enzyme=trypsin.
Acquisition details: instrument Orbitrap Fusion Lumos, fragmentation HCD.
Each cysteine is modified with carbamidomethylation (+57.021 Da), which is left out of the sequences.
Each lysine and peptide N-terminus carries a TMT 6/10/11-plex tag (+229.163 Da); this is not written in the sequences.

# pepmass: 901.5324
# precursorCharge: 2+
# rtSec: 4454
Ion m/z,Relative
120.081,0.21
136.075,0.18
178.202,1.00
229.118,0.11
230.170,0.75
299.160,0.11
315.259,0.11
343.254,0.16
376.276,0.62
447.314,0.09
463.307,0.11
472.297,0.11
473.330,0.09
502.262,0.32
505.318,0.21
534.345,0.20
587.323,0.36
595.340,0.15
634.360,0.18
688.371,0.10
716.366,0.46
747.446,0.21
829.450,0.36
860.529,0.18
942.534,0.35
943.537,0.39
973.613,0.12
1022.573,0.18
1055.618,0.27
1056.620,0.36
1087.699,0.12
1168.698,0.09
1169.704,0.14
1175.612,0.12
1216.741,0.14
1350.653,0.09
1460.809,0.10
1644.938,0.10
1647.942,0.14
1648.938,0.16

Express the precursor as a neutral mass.
The m/z less the proton mass (1.00728), all multiplied by 2, is 1801.050 Da.

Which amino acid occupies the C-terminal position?
Lysine (K).

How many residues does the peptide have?
11 residues in total.

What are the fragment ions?
376.28 (y1+ +K), 505.32 (y2+ +E), 634.36 (y3+ +E), 747.45 (y4+ +L), 860.53 (y5+ +L), 973.61 (y6+ +L), 343.25 (b1+ +L), 472.30 (b2+ +E), 587.32 (b3+ +D), 716.37 (b4+ +E), 829.45 (b5+ +I), 942.53 (b6+ +L), 1055.62 (b7+ +L), 1168.70 (b8+ +L), 315.26 (a1+), 688.37 (a4+), 230.17 (intact tag), 943.54 (b6+ iso1)

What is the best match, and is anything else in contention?
LEDEILLLEEK (confident)